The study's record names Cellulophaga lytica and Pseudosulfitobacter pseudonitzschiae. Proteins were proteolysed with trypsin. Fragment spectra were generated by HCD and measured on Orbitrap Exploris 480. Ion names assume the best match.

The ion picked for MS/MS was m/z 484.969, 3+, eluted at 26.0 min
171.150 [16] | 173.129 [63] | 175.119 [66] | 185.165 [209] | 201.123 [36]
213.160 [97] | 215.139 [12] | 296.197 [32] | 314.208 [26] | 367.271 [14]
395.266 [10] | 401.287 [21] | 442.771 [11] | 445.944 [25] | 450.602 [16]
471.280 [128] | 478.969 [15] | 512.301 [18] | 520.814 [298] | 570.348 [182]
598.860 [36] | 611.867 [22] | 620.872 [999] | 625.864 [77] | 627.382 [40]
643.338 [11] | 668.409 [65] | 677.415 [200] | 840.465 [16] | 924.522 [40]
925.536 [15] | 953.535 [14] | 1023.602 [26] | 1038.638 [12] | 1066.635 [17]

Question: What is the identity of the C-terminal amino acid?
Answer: R (arginine).

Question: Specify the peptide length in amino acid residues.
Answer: 13 residues in total.

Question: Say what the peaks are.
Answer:
175.12,y1
401.29,y3
627.38,y5
442.77,y7 2+
471.28,y8 2+
520.81,y9 2+
570.35,y10 2+
620.87,y11 2+
677.42,y12 2+
213.16,b2
314.21,b3
924.52,y8-NH3
1023.60,y9-NH3
512.30,y9-NH3 2+
611.87,y11-H2O 2+
668.41,y12-H2O 2+
296.20,b3-H2O
395.27,b4-H2O
185.17,a2
478.97,parent-H2O 3+
173.13,int TV-CO
201.12,int TV
215.14,int LT

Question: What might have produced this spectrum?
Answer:
- VLTVVGTRPEIIR	99%

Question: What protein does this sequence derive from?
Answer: UDP-N-acetylglucosamine 2-epimerase (Celly_2636, F0R9V8, Cellulophaga lytica), residues 6 to 18.

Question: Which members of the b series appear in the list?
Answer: b2 and b3.